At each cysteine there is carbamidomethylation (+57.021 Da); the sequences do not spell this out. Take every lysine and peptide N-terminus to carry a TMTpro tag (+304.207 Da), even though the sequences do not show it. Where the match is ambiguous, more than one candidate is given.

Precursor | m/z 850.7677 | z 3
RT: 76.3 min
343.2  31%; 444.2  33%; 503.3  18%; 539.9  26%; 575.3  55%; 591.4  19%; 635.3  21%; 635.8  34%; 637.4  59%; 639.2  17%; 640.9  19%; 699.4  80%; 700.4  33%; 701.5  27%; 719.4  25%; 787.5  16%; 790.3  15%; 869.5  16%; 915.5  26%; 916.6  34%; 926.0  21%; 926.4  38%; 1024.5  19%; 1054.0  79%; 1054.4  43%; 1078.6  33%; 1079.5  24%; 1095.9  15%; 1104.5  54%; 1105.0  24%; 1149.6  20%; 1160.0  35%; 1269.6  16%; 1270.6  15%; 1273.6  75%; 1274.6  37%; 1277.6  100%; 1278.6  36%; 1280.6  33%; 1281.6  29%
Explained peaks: y3 +PAR 343.2, y4 +T 444.2, y5 +F 591.4, y6 +Q 719.4, y11 1273.6, y11++ 637.4, b7 1078.6, b7++ 539.9, b8 +A 1149.6, b9 +Q 1277.6, b14++ 916.6, b16++ +QF 1054.0, b17++ +T 1104.5, b7 13C 1079.5, y11 13C 1274.6, b9 13C 1278.6
Peptide matches:
1. LGSWDSQAQPSQEIQFTPAR, 0.90
PTMs: only the fixed ones
Chemical formula: C106[13C]7H173N29[15N]2O36
Calculated mass: 2549.2835 Da
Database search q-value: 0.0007
Cleavage: one end was not made by the enzyme
Residues whose order the peaks leave open: L1-Q7, P10-I14, P18-R20

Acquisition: Material from Streptomyces formicae was analysed. Sample conditions: material: whole-cell biomass; medium: SFM agar; time: 5 days growth. Enzyme used for proteolysis: trypsin. Fragmentation by CID; spectra measured on Orbitrap Eclipse. Low-resolution MS/MS; allow 0.5 m/z on fragment masses.